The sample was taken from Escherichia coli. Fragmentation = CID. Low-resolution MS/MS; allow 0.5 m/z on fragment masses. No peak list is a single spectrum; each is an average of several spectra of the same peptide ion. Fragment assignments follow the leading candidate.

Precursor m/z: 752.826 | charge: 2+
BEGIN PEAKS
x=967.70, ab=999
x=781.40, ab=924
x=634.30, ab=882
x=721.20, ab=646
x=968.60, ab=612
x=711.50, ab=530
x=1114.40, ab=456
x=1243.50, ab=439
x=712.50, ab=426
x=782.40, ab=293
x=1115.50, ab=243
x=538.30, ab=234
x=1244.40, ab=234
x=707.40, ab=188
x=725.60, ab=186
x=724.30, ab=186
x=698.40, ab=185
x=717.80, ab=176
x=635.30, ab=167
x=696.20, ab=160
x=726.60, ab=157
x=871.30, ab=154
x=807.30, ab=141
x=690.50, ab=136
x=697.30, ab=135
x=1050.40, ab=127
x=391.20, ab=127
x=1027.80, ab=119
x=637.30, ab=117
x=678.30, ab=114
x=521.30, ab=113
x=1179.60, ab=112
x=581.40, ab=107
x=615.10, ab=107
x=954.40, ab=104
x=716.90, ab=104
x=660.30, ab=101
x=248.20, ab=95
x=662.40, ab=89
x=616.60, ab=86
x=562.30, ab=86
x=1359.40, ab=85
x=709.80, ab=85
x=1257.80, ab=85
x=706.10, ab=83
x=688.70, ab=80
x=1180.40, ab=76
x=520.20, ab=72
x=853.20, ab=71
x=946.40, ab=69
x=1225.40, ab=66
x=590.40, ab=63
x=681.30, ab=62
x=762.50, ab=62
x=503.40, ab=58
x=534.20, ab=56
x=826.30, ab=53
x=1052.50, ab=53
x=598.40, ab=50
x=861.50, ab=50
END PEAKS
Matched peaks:
m/z 248.20: y2
m/z 634.30: y6
m/z 781.40: y7
m/z 967.70: y8
m/z 1114.40: y9
m/z 1243.50: y10
m/z 391.20: b3
m/z 538.30: b4
m/z 724.30: b5
m/z 871.30: b6
m/z 1225.40: y10-18
m/z 520.20: b4-18
m/z 706.10: b5-18
m/z 853.20: b6-18
m/z 954.40: b7-18
m/z 696.20: a5
m/z 635.30: y6 iso1
m/z 782.40: y7 iso1
m/z 968.60: y8 iso1
m/z 1115.50: y9 iso1
m/z 1244.40: y10 iso1
Sequence: C[Carbamidomethyl]TEM[Oxidation]WFTDGLTK
Match confidence: near certain, 99%
Could also be: -
Molecular formula: C65H97N15O22S2
Share of listed intensity explained: 56%
Cleavages seen: 6 of 11
Protein: Peptidyl-tRNA hydrolase (pth, P0A7D1)